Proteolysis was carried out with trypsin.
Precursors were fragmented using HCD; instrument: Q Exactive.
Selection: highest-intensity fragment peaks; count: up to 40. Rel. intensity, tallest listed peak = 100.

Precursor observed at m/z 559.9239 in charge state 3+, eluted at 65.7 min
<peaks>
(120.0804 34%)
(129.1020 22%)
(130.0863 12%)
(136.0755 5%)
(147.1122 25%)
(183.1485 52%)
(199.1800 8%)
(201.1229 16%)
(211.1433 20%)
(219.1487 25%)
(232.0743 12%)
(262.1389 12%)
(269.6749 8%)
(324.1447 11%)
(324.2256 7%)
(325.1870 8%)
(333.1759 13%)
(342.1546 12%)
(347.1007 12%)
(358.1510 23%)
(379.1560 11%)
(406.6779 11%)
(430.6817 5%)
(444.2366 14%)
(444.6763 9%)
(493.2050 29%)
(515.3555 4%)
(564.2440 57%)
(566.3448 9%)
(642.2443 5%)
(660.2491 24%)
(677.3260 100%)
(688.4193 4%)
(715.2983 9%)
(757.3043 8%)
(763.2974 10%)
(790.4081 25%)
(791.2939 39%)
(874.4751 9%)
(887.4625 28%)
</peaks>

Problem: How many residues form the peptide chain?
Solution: 15 residues long.

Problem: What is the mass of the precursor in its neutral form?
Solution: The expression (m/z − 1.00728) × 3 evaluates to 1676.750 Da.

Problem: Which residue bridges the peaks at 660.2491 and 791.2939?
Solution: For a gap of 131.0448, the match is methionine (M), with residue mass 131.0405.

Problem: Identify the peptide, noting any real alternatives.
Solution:
1) GFHC(+57.02)TGMPILAC(+57.02)ADK (99%)

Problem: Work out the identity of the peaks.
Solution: 677.3260 y6, 564.2440 y5, 183.1485 internal PI-CO, 791.2939 b7, 120.0804 F immonium, 493.2050 y4, 887.4625 y8, 147.1122 y1, 790.4081 y7, 660.2491 b6, 129.1020 y1-H2O, 211.1433 internal PI, 444.2366 y8²⁺, 333.1759 y3, 130.0863 y1-NH3, 347.1007 internal C(+57.02)AD, 232.0743 internal AC(+57.02), 342.1546 b3, 262.1389 y2, 324.1447 b3-H2O, 763.2974 a7, 444.6763 b8²⁺, 324.2256 internal PIL, 642.2443 b6-H2O

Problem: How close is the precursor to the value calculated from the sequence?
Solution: The mass error is +1.5 ppm, as the calculated m/z is 559.9230.

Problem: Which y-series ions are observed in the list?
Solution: y1, y2, y3, y4, y5, y6, y7 and y8.

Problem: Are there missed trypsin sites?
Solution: No missed cleavages.